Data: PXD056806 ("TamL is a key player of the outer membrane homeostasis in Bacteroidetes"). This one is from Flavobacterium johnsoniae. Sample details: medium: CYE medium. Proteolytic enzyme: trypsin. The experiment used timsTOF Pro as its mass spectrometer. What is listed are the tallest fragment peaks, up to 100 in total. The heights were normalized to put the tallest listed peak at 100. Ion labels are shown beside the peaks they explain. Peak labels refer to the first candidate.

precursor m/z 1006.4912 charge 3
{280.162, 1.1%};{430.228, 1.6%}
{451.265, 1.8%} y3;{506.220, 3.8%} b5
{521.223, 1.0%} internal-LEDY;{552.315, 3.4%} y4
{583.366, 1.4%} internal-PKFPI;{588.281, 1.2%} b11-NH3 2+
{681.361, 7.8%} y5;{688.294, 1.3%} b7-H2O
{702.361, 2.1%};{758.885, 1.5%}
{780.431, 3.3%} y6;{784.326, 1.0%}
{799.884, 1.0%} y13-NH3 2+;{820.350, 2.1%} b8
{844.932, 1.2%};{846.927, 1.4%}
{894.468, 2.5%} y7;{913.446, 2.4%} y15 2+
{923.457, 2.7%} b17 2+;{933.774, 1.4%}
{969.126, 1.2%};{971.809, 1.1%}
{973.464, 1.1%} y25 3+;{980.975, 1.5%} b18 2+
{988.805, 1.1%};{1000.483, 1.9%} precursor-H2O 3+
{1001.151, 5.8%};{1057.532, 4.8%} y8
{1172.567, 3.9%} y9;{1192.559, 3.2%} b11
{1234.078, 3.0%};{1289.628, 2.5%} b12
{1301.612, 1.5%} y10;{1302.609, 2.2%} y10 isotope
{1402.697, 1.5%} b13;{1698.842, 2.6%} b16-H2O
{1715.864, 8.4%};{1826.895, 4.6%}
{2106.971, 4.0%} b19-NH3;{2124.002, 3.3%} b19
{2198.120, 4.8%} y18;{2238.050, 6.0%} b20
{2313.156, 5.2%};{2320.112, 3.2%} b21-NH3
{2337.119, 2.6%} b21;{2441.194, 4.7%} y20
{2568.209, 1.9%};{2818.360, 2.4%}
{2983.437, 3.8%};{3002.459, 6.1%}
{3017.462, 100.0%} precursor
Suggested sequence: VTSSMAENPKFPISNLEDYNVETYLR
Conf.: 99%
Alternative assignments: none found
Modified residues: none
Intensity explained: 77%
Bonds covered: 15 of 25
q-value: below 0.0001